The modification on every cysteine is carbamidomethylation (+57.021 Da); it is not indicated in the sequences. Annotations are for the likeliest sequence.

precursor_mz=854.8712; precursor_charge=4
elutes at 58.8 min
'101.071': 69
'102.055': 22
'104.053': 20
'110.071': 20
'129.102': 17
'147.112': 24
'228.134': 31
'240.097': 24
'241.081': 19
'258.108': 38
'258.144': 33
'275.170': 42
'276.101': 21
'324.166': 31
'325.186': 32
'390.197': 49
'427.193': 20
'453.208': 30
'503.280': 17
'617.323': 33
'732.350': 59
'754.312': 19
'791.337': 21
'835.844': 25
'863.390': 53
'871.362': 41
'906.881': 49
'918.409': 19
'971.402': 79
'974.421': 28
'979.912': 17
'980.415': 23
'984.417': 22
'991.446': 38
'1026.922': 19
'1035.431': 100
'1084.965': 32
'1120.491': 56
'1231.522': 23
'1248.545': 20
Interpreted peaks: none
Rank 1: unassigned

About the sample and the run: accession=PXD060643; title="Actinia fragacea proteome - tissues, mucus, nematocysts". The sample under study is from Actinia fragacea. The sample: material: nematocysts; extract: SDT buffer protein extract, trypsin digest. The protease used was trypsin. Acquisition was done on Q Exactive HF.